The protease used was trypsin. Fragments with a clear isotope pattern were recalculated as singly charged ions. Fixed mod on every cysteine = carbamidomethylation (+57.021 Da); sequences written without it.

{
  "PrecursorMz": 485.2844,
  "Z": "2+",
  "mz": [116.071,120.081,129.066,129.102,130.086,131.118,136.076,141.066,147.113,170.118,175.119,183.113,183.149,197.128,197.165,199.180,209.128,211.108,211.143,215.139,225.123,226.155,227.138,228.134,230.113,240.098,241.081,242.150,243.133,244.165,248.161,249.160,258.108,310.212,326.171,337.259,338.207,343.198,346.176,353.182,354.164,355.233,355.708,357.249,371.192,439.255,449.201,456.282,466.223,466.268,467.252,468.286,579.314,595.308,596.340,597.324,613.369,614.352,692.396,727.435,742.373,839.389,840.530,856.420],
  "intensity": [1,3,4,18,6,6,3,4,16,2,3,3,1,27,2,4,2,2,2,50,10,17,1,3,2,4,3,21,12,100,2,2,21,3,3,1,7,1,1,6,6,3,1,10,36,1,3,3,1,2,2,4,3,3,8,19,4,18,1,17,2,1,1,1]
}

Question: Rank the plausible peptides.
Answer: ELLQEIPK
Chance of being right: 99%

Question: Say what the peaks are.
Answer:
129.102 y1-H2O
130.086 y1-NH3
147.113 y1
183.149 internal IP-CO
211.143 internal IP
215.139 a2
225.123 b2-H2O
226.155 y2-H2O
227.138 y2-NH3
230.113 internal QE-CO
240.098 internal QE-H2O
242.150 internal LQ
243.133 b2
244.165 y2
258.108 internal QE
338.207 b3-H2O
353.182 internal LQE-H2O
355.233 internal LLQ
355.708 y6-NH3++
357.249 y3
371.192 internal LQE
466.268 b4-H2O
467.252 b4-NH3
468.286 y4-H2O
595.308 b5-H2O
596.340 y5-H2O
597.324 y5-NH3
614.352 y5
727.435 y6

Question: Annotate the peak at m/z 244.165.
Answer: The peak at m/z 244.165 is y2: the last 2 residues (PK), charge 1+.

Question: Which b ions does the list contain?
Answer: b2.

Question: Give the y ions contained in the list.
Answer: y1, y2, y3, y5 and y6.